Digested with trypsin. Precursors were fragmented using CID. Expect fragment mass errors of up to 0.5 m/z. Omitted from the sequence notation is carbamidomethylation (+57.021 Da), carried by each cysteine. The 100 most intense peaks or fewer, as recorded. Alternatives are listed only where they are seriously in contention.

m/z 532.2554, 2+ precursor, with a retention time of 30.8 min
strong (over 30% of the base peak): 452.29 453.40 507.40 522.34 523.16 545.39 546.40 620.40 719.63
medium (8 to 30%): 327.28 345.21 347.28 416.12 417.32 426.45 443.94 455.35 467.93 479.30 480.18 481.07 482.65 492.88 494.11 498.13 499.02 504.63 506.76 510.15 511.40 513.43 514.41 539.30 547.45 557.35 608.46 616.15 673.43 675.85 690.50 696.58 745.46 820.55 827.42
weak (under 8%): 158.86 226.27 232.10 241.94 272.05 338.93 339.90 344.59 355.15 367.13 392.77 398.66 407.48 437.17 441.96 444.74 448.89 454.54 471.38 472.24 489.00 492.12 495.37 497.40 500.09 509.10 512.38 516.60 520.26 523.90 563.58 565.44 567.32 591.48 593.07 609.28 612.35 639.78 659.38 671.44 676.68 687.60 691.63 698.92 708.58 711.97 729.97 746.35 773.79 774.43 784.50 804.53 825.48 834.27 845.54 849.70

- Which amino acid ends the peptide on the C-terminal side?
  Residue: arginine (R).

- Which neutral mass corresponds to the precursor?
  Mass (neutral) 1062.496 Da, computed as (m/z − 1.00728) × 2.

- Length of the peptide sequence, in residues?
  The peptide is 9 residues long.

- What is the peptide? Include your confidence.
  1. ASWVLCDGR (very high)

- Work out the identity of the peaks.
  232.10 y2+ | 327.28 b3-H2O+ | 345.21 b3+ | 347.28 y3+ | 426.45 b4-H2O+ | 453.40 y7++ | 507.40 y4+ | 523.16 precursor-H2O++ | 539.30 b5-H2O+ | 557.35 b5+ | 620.40 y5+ | 719.63 y6+

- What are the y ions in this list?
  y2, y3, y4, y5, y6 and y7.

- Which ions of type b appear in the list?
  b3 and b5.